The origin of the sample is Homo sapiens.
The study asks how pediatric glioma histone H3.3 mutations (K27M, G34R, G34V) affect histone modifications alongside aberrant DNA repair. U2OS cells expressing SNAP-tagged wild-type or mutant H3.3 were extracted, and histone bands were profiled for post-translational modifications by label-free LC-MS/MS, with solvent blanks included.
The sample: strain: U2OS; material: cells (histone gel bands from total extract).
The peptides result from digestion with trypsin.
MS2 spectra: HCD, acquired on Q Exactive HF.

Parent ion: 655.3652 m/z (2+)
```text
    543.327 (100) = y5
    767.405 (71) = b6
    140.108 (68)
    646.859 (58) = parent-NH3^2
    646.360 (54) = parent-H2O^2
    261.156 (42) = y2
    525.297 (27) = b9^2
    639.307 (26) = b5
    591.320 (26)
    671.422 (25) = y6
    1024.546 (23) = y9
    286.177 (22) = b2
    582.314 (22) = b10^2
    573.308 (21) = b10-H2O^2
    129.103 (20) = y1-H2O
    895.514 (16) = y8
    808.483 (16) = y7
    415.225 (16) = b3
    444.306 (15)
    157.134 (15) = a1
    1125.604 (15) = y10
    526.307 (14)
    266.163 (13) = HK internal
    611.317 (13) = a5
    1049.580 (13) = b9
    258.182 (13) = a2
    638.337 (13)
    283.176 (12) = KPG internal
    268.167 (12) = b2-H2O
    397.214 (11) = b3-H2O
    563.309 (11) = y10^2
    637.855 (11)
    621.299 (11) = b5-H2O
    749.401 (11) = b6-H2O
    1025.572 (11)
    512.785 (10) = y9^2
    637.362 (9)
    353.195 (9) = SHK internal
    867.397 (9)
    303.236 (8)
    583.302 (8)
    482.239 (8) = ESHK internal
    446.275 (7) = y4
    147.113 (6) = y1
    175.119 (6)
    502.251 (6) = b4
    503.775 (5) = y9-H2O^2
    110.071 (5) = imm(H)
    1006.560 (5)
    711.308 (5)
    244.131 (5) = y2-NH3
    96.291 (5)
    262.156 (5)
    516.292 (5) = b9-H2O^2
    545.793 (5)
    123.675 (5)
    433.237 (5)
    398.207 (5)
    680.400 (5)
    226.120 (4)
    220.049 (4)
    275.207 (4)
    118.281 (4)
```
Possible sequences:
* K[+56.0262]TESHKPGKNK: 0.75
* [+56.0262]-KTESHKPGKNK: 0.15
From protein: Histone H2A type 2-B (H2AC21, Q8IUE6)
Position in protein: 120-130
Species: Homo sapiens
Neutral mass: 1308.716 Da